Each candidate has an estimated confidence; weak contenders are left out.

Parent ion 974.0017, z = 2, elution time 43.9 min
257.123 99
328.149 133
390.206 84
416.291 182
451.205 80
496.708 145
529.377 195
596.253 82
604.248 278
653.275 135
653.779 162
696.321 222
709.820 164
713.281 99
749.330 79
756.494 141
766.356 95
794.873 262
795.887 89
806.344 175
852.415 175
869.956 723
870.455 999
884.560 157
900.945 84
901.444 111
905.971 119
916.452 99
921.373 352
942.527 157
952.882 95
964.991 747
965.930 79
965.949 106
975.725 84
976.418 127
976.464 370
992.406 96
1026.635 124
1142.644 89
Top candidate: HAHEETTDAAQGGLLGLVK
Estimated confidence: confident
Precursor mass error: +1.6 ppm | Intensity explained: 72% | Backbone bonds with an ion: 12 of 18 | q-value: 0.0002 | Observed mass: 1945.989 Da | Order not shown by the fragments: H1-A2, H3-E5, L17-V18
Identified fragments: internal AQG = 257.12 | b3-H2O = 328.15 | y4 = 416.29 | b9^2+ = 496.71 | y5 = 529.38 | b11^2+ = 596.25 | b5 = 604.25 | b13^2+ = 653.28 | b13^2+ isotope = 653.78 | b14^2+ = 709.82 | y8 = 756.49 | b15^2+ = 766.36 | b16^2+ = 794.87 | b7 = 806.34 | y17^2+ = 869.96 | y17^2+ isotope = 870.46 | y9 = 884.56 | b18^2+ = 900.95 | b18^2+ isotope = 901.44 | b8 = 921.37 | parent-H2O^2+ = 964.99 | b9 = 992.41 | y11 = 1026.64

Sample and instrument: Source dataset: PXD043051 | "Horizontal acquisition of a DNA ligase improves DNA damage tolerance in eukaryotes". Derived from Adineta vaga. Conditions of this sample: material: whole animal soluble protein extract. Proteins were proteolysed with trypsin. Note that the instrument was timsTOF Pro.